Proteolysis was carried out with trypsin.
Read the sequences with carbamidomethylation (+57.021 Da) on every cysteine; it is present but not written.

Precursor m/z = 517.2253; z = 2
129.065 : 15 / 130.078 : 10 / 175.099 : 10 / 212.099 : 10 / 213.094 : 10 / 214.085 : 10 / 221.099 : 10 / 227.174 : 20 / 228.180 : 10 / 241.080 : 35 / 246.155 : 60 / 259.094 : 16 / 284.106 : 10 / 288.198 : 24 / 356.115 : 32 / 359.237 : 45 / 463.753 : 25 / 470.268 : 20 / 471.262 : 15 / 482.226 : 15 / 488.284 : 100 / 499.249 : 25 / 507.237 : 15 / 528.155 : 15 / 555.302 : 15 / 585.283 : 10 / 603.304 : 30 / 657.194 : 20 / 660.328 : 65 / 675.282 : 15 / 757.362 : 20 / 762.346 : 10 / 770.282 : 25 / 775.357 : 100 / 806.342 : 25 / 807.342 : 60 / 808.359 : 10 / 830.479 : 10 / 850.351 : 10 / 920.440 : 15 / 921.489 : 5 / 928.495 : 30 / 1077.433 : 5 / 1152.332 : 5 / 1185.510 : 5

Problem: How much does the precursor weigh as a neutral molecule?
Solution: Take the m/z, subtract 1.00728, multiply what remains by 2, and you get 1032.436 Da.

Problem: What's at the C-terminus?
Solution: R, arginine.

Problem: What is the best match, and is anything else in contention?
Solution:
#1 EEDGDELAR (secure)

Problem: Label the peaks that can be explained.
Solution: 775.357 = y7, 488.284 = y4, 660.328 = y6, 246.155 = y2, 359.237 = y3, 241.080 = b2-18, 356.115 = b3-18, 603.304 = y5, 770.282 = b7-18, 657.194 = b6-18, 470.268 = y4-18, 757.362 = y7-18, 259.094 = b2, 471.262 = y4-17, 528.155 = b5-18